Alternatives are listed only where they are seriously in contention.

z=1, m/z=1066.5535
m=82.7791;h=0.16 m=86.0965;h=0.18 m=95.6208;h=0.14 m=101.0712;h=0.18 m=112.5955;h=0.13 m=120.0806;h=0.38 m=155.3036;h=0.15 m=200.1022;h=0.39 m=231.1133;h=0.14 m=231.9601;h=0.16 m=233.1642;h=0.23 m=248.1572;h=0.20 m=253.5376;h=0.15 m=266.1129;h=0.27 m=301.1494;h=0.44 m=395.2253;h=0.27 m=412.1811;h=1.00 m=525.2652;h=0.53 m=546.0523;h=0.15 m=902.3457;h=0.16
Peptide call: [-17.0265]-QTAQIFFTK (high, 95%)
Modified residues: cyclisation to pyroglutamate on the N-terminus | Calculated mass: 1065.5495 Da | Precursor mass error: -3.1 ppm | Matched intensity: 66% | Bond coverage: 4 of 8 | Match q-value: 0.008 | Source protein: SPRY domain-containing protein 3 (SPRYD3, Q8NCJ5) | Residues the ladder does not order: Q1-Q4, T8-K9
Labelled peaks:
ion	m/z
L/I immonium	86.0965
Q immonium	101.0712
F immonium	120.0806
int(AQ)	200.1022
y2	248.1572
int(TAQ)	301.1494
y3	395.2253
b4	412.1811
b5	525.2652

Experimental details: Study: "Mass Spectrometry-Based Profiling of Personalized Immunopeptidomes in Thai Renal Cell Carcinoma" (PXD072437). The sample was taken from Homo sapiens. Immunopeptidomes of renal cell carcinoma tumours from 13 patients were profiled to find tumour-specific HLA class I ligands and neoantigens. Patient exome sequencing gave personalised protein databases. Peptides were identified by database search and de novo sequencing, and each tumour's peptides were fractionated and run as a fraction series. Sample details: material: kidney tumour tissue; clinical group: renal cell carcinoma; extract: HLA class I immunopeptides (W6/32 immunoprecipitation); fraction: 4. Digestion enzyme: none used. MS used: Q Exactive HF.